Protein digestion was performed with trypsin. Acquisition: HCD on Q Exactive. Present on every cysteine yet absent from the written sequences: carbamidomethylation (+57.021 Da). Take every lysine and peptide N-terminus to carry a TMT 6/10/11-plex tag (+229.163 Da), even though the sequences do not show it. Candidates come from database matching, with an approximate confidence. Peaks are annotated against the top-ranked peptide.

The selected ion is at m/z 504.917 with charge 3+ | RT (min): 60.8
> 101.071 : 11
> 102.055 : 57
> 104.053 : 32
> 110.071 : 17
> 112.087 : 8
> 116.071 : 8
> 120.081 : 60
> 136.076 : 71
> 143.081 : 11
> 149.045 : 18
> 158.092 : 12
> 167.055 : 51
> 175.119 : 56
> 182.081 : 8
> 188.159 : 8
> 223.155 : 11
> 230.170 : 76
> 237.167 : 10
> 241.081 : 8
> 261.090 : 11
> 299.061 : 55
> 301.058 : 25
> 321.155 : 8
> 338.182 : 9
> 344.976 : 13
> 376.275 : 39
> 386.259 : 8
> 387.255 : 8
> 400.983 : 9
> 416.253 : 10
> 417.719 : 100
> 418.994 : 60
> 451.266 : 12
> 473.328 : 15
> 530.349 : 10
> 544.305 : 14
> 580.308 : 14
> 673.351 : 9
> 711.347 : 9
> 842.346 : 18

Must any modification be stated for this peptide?
Nope.

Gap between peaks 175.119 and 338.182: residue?
The gap amounts to 163.063; the matching residue is tyrosine (Y) at residue mass 163.063.

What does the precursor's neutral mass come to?
Computed: 1511.729 Da. Method: (m/z − 1.00728) × 3.

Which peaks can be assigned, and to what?
175.119 → y1
338.182 → y2
451.266 → y3
580.308 → y4
711.347 → y5
416.253 → b1
544.305 → b2
673.351 → b3
158.092 → y1-NH3
321.155 → y2-NH3
101.071 → Imm-Q
102.055 → Imm-E
104.053 → Imm-M
112.087 → Imm-R-NH3
136.076 → Imm-Y
230.170 → tag ion

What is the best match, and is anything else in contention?
WQEEMELYR (very high, 99%)

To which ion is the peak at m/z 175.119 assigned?
It is y1 at m/z 175.119: the last residue (R), charge 1+.

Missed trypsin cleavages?
The peptide contains none.

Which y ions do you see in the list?
y1, y2, y3, y4 and y5.